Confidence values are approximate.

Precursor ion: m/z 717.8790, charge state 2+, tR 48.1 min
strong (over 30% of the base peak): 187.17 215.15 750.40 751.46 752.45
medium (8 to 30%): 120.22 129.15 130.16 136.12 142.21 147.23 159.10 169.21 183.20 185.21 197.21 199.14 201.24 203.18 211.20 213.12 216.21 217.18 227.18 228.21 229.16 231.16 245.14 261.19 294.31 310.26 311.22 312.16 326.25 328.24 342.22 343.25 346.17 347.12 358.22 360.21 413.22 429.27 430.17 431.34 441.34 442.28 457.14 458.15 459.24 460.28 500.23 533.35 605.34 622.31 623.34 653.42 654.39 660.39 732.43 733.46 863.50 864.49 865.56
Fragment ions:
  147.23 y1
  294.31 y2
  441.34 y3
  653.42 y5
  750.40 y6
  863.50 y7
  215.15 b2
  459.24 b4
  129.15 y1-H2O
  130.16 y1-NH3
  732.43 y6-H2O
  197.21 b2-H2O
  326.25 b3-H2O
  187.17 a2
  120.22 imm. F
Best hit: LTEDILPPDFFK - 99%
Modifications: none; Formula: C69H103N13O20; Precursor error: -0.5 ppm; Share of listed intensity explained: 30%; Bonds covered: 8 of 11; Source protein: Peroxisomal multifunctional enzyme type 2 (LOC409986, A0A7M7H4U4); Species: Apis mellifera; Observed mass: 1433.743 Da; Order not shown by the fragments: L1-T2, E3-D4, P8-D9

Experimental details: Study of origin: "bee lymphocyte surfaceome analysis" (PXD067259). Taxon: Apis mellifera. Recorded for this sample: material: hemocytes; extract: cell-surface tryptic shaving peptides. The protease used was trypsin. Which instrument and fragmentation? Orbitrap Exploris 240 and HCD. The fragment scans are low resolution (about ±0.5 m/z).